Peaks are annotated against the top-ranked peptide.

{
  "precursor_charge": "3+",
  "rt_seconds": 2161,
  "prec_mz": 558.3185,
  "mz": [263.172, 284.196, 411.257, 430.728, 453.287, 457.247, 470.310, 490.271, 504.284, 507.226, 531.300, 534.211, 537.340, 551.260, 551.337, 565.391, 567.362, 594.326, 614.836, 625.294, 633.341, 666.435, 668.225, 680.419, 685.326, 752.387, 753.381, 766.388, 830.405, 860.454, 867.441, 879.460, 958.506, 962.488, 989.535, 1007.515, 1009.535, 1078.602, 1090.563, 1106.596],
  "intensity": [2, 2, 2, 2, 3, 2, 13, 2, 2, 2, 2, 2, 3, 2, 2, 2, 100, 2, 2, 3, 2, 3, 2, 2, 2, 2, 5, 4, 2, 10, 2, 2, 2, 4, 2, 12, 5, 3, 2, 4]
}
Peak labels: b7 2+ = 430.728 | y4-NH3 = 453.287 | y4 = 470.310 | internal-LKDF = 504.284 | y5 = 567.362 | y6 = 666.435 | b7 = 860.454 | b8 = 1007.515 | a9 = 1078.602 | b9 = 1106.596
Call: LQLKDFDFVPPVVR
ID confidence: 85%
Mods: none
Calculated mass: 1671.9348 Da
Mass error: -0.7 ppm
Intensity explained: 68%
Cleavages seen: 4 of 13
Source protein: Complement C3 (C3, P01024)
Protein positions: 1241-1254
Neutral mass: 1671.934 Da
Order not shown by the fragments: L1-D7, P11-R14

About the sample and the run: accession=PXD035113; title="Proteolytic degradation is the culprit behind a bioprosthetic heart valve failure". Taxon: Homo sapiens. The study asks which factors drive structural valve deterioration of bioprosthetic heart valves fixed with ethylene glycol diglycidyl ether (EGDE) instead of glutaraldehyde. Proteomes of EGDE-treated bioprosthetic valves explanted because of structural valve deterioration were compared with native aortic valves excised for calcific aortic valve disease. Enzyme used for proteolysis: trypsin. Spectra were acquired on maXis.